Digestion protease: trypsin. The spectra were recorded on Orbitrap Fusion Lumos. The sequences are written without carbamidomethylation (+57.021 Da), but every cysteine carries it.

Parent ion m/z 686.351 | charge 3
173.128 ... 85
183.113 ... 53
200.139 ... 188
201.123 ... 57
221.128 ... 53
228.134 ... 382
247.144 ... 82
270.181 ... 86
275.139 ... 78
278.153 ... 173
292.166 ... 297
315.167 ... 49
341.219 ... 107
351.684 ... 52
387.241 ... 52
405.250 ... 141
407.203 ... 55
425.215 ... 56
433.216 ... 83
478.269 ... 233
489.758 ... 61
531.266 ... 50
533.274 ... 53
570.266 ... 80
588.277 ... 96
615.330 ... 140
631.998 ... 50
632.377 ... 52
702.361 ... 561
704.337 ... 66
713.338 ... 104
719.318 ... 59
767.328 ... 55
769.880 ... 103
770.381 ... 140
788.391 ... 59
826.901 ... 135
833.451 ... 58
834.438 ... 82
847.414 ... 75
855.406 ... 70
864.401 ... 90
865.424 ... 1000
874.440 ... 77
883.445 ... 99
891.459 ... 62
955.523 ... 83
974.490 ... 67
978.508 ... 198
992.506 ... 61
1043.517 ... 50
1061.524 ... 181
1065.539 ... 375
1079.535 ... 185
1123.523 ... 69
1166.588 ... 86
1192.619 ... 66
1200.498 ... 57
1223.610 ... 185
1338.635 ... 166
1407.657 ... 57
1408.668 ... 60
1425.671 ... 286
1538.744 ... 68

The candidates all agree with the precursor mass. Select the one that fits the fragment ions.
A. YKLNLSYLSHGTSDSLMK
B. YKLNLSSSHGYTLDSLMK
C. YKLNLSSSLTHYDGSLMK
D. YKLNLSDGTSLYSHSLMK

Best fit: D
Matched b and y ion counts: 12 for A, 12 for B, 12 for C and 28 for D.

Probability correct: 0.99
Fragment assignments: 278.153 y2 | 478.269 y4 | 615.330 y5 | 702.361 y6 | 351.684 y6^2 | 865.424 y7 | 433.216 y7^2 | 978.508 y8 | 489.758 y8^2 | 1065.539 y9 | 533.274 y9^2 | 1166.588 y10 | 1223.610 y11 | 1338.635 y12 | 1425.671 y13 | 713.338 y13^2 | 1538.744 y14 | 769.880 y14^2 | 826.901 y15^2 | 883.445 y16^2 | 631.998 y17^3 | 292.166 b2 | 405.250 b3 | 632.377 b5 | 834.438 b7 | 891.459 b8 | 992.506 b9 | 1079.535 b10 | 1192.619 b11 | 847.414 y7-H2O | 1407.657 y13-H2O | 704.337 y13-H2O^2 | 275.139 b2-NH3 | 387.241 b3-H2O | 974.490 b9-H2O | 1061.524 b10-H2O | 531.266 b10-H2O^2 | 173.128 int LS-CO | 183.113 int LS-H2O | 200.139 int LN-CO | 201.123 int LS | 228.134 int LN | 315.167 int NLS | 341.219 int LNL | 425.215 int SHSL | 770.381 y14^2 13C | 1408.668 y13-H2O 13C